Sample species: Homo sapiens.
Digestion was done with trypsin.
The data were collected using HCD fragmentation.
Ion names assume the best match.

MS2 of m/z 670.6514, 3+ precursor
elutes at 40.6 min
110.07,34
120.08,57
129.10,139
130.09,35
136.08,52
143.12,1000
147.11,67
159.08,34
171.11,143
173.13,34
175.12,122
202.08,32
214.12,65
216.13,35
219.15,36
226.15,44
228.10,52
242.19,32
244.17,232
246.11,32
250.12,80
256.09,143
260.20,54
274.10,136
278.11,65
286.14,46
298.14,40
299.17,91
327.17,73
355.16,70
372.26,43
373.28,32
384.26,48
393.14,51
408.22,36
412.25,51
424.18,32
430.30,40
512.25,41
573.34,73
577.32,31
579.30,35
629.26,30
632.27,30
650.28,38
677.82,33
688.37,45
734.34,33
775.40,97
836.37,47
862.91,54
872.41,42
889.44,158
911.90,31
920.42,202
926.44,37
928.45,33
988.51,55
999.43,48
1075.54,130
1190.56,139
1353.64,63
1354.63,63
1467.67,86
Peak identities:
mz,ion
147.11,y1 +K
244.17,y2 +P
372.26,y3 +K
573.34,y5 +NS
688.37,y6 +D
775.40,y7 +S
889.44,y8 +N
988.51,y9 +V
1075.54,y10 +S
1190.56,y11 +D
1353.64,y12 +Y
1467.67,y13 +N
734.34,y13 2+
862.91,y16 2+ +GTV
920.42,y17 2+ +N[+0.9840]
171.11,b2 +GI
286.14,b3 +N[+0.9840]
129.10,y1-H2O
130.09,y1-NH3
226.15,y2-H2O
872.41,y8-NH3
911.90,y17-NH3 2+
143.12,a2
159.08,int(GT)
202.08,int(NS)
214.12,int(VN)
216.13,int(SK)
250.12,int(NY-CO)
256.09,int(N[+0.9840]GT-H2O)
274.10,int(N[+0.9840]GT)
278.11,int(NY)
393.14,int(NYD)
136.08,immonium Y
Proposed peptide: GIN[+0.9840]GTVNYDSVNSDNSKPK [99%]
Chemical formula: C83H132N24O34
Theoretical neutral mass: 2008.9338 Da
Precursor neutral mass: 2008.932 Da